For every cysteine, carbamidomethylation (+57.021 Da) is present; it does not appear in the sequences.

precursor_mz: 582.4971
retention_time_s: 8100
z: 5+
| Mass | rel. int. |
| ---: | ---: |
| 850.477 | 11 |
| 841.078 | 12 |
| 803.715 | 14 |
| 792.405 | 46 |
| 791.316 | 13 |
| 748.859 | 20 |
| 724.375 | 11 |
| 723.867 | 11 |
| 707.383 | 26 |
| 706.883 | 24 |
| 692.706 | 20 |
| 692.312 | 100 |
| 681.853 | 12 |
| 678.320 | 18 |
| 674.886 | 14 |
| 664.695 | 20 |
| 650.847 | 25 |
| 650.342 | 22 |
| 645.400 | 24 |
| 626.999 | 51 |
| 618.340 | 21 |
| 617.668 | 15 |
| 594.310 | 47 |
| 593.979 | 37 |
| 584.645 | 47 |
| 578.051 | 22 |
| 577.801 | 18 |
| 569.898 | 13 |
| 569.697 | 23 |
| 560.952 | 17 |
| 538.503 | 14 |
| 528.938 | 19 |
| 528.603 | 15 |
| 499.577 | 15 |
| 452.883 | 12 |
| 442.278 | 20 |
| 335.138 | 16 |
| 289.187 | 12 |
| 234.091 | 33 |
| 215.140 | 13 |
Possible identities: {"MREVCDEVRAHLLADM[+15.9949]AHISGLVAAK": 0.90}
PTMs: oxidation on M16
Formula: C122H206N38O38S3
Precursor mass error: -0.9 ppm
Bond coverage: 8 of 25
Organism: Mus musculus
Precursor neutral mass: 2907.449 Da
Stretches of unproven order: M1-D6, E7-H11, D15-I19, S20-L22, A24-K26
Annotated peaks: 289.187 -> y3 | 645.400 -> y7 | 650.342 -> y13^2 | 706.883 -> y14^2 | 791.316 -> b6 | 692.312 -> b11^2 | 748.859 -> b12^2 | 499.577 -> b12^3 | 560.952 -> b14^3 | 841.078 -> b22^3 | 618.340 -> y13-CH4SO^2 | 674.886 -> y14-CH4SO^2 | 569.697 -> precursor-CH4SO^5 | 569.898 -> precursor-CH4SO^5 13C | 650.847 -> y13^2 13C | 707.383 -> y14^2 13C

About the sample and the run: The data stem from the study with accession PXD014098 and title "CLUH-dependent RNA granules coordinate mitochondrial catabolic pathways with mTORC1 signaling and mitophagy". Taxonomy: Mus musculus. The sample: material: primary hepatocytes; genotype: liver-specific Cluh knockout. The proteins underwent trypsin digestion. Fragmentation by HCD; spectra measured on Q Exactive.